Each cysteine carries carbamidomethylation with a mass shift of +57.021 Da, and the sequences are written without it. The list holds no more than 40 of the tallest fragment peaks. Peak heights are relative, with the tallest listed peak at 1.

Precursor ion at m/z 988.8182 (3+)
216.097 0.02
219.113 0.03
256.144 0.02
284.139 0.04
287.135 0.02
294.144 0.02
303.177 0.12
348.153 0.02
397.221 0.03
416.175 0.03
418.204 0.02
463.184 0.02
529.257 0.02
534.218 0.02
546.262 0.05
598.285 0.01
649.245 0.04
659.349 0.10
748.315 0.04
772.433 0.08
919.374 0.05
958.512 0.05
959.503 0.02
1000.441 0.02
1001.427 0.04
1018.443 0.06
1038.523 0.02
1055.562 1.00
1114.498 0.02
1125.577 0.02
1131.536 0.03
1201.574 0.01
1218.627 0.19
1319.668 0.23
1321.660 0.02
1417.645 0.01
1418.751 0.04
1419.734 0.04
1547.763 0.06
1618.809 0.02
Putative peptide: FAEDADVNGVLSQAEVTYPWLLQDGAR
Confidence: 99%
Formula: C132H198N34O44; Matched intensity: 94%; Bond coverage: 21 of 26; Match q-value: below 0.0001; Protein match: ATP citrate synthase (acl2, A0A8S8ZNP2); Species: Sordaria macrospora; Precursor neutral mass: 2963.433 Da
Assigned peaks: 1055.562 = y9, 1319.668 = y11, 1218.627 = y10, 303.177 = y3, 659.349 = y6, 772.433 = y7, 1547.763 = y13, 1018.443 = b10, 958.512 = y8, 546.262 = y5, 919.374 = b9, 1418.751 = y12, 1001.427 = b10-NH3, 649.245 = b6, 748.315 = b7, 284.139 = int. PW, 219.113 = b2, 397.221 = int. PWL, 1131.536 = b11, 416.175 = int. SQAE, 216.097 = int. SQ, 256.144 = int. PW-CO, 1038.523 = y9-NH3, 418.204 = y4, 287.135 = int. SQA, 1114.498 = b11-NH3, 348.153 = b3, 1000.441 = b10-H2O, 1618.809 = y14, 463.184 = b4, 534.218 = b5, 1417.645 = b14

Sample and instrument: Biological source: Sordaria macrospora. The sample: strain: R19027 (wild type); genotype: wild type; genome: PRJNA391581; material: mycelium; time: 7 days; medium: BMM liquid medium; method: trypsin digestion, pH 8. Peptides were generated by digestion with trypsin.